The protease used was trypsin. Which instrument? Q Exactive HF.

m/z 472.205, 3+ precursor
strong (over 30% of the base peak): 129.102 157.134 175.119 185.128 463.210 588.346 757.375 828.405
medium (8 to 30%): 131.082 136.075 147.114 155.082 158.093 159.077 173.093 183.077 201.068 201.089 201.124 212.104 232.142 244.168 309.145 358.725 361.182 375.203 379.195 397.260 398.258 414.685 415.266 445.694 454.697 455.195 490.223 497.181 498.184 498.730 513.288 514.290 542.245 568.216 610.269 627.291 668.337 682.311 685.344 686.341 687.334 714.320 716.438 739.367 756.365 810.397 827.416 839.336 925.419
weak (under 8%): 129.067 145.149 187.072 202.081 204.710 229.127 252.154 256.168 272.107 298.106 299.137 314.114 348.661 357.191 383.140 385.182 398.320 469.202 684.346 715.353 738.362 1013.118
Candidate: EAMSAPNSHEEGR - 99%
PTMs: none
Matched intensity: 29%
Bonds covered: 11 of 12
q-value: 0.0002
Measured neutral mass: 1413.593 Da
Fragment annotation: 175.119 [y_1], 232.142 [y_2], 361.182 [y_3], 490.223 [y_4], 627.291 [y_5], 714.320 [y_6], 414.685 [y_7^2], 925.419 [y_8], 463.210 [y_8^2], 498.730 [y_9^2], 542.245 [y_10^2], 201.089 [b_2], 158.093 [y_1-NH3], 610.269 [y_5-NH3], 348.661 [y_6-H2O^2], 454.697 [y_8-NH3^2], 183.077 [b_2-H2O], 314.114 [b_3-H2O], 173.093 [a_2], 299.137 [int. PNS]